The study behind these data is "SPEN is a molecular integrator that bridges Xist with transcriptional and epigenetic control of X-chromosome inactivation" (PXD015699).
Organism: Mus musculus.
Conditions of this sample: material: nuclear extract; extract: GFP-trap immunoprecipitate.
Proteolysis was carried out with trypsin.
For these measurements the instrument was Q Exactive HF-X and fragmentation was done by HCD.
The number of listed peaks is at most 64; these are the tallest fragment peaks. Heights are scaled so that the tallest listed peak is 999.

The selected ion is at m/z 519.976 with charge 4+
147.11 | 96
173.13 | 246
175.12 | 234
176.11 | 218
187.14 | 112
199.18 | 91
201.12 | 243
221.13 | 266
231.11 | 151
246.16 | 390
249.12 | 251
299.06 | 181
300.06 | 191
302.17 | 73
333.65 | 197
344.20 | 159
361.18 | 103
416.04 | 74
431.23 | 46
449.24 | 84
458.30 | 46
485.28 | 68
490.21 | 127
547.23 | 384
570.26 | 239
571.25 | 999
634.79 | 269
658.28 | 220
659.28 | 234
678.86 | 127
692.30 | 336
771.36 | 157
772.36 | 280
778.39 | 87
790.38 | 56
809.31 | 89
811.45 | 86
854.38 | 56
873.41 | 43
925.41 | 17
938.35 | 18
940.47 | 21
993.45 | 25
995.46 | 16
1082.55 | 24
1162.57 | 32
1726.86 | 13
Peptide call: MRSDGFDEESQRDYWR
Estimated confidence: highly likely
PTMs: none | Chemical formula: C87H125N27O31S | Monoisotopic mass: 2075.8756 Da | Precursor neutral mass: 2075.875 Da | Order not shown by the fragments: M1-D4, E9-W15
Interpreted peaks:
175.12,y1 +R
570.26,y8²⁺
634.79,y9²⁺ +E
692.30,y10²⁺ +D
490.21,b4
547.23,b5 +G
993.45,y7-NH3